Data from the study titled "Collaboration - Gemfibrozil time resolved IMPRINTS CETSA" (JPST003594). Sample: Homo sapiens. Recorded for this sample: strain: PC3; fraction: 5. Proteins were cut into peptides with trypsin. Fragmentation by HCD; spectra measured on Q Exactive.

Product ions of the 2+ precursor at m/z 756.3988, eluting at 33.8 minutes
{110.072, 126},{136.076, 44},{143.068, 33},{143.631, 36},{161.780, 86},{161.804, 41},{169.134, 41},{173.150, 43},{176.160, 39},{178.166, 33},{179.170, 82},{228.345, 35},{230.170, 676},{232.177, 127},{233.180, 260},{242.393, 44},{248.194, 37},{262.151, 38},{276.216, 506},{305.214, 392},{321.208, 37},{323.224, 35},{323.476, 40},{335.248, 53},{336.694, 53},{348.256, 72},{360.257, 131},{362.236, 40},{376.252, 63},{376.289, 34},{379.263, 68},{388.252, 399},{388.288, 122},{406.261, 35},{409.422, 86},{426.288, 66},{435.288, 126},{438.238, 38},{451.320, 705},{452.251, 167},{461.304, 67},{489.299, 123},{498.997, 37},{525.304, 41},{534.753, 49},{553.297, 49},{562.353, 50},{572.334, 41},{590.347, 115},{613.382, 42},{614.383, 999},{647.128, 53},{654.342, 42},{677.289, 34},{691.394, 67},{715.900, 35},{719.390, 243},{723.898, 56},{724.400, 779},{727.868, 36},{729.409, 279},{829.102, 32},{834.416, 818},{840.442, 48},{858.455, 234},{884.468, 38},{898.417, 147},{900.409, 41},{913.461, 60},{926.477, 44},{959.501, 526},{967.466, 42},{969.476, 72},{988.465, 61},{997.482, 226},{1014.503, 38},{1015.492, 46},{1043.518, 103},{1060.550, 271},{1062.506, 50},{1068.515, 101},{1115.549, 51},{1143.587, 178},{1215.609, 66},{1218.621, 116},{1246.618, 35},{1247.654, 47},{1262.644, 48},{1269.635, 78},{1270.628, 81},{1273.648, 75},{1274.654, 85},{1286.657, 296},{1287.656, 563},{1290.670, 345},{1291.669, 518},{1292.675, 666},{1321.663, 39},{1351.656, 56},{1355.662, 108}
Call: [TMTpro]-M[Oxidation]TTEDYK[TMTpro] (0.99)
Modified residues: a TMTpro tag on the N-terminus, oxidation on M1 and a TMTpro tag on K7 | Theoretical neutral mass: 1510.7834 Da | Precursor error: -0.3 ppm | Intensity explained: 43% | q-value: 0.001 | Observed mass: 1510.783 Da | Residues the ladder does not order: none
Matched peaks: 136.076 imm Y; 305.214 intact tag; 451.320 y1; 452.251 b1; 489.299 b2-CH4SO; 525.304 a2; 553.297 b2; 590.347 b3-CH4SO; 614.383 y2; 654.342 b3; 719.390 b4-CH4SO; 724.400 precursor-CH4SO++; 729.409 y3; 834.416 b5-CH4SO; 840.442 y4-H2O; 858.455 y4; 898.417 b5; 959.501 y5; 997.482 b6-CH4SO; 1043.518 y6-NH3; 1060.550 y6